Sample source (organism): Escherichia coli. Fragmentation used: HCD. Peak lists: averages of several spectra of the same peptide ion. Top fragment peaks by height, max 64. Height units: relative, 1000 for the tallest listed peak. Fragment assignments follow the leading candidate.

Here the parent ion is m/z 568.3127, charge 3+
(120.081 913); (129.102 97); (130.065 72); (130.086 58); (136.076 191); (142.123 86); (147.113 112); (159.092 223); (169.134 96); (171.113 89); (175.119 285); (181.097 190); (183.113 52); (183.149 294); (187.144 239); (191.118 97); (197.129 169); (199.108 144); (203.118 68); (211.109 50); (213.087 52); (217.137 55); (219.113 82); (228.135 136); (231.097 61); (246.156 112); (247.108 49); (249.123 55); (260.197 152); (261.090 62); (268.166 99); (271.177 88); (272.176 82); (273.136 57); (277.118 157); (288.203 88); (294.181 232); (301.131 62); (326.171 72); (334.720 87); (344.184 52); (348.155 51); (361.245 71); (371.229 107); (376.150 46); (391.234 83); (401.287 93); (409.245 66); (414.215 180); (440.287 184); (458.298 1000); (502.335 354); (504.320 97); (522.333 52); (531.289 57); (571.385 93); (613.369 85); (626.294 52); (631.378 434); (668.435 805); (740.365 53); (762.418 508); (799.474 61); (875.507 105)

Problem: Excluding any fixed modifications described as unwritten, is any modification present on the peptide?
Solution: No, there is none to report.

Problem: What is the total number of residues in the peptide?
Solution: Number of residues: 14.

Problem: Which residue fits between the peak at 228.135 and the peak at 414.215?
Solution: Measured gap 186.080 versus residue mass 186.079: a match to tryptophan (W).

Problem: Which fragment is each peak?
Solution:
147.113 → y1 +K
260.197 → y2 +I
361.245 → y3 +T
458.298 → y4 +P
571.385 → y5 +L
668.435 → y6 +P
334.720 → y6²⁺
799.474 → y7 +M
228.135 → b2 +LN
414.215 → b3 +W
129.102 → y1-H2O
130.086 → y1-NH3
440.287 → y4-H2O
391.234 → y7-H2O²⁺
211.109 → b2-NH3
740.365 → b6-NH3
171.113 → int. PT-CO
181.097 → int. PT-H2O
199.108 → int. PT
213.087 → int. TE-H2O
231.097 → int. TE
249.123 → int. EF-CO
273.136 → int. NW-CO
277.118 → int. EF
301.131 → int. NW
326.171 → int. LTE-H2O
344.184 → int. LTE
409.245 → int. PLPT
522.333 → int. PLPTI
120.081 → F immonium
159.092 → W immonium

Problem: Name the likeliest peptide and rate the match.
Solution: LNWLTEFMPLPTIK (almost certain, 99%)

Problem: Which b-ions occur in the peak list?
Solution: b2 and b3.

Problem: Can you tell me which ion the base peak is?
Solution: The ion at m/z 458.298 is y4, corresponding to the last 4 residues (PTIK), charge 1+.

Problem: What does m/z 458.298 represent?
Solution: The annotation at m/z 458.298 is y4, which stands for the last 4 residues (PTIK), charge 1+.

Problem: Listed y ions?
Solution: y1, y2, y3, y4, y5, y6 and y7.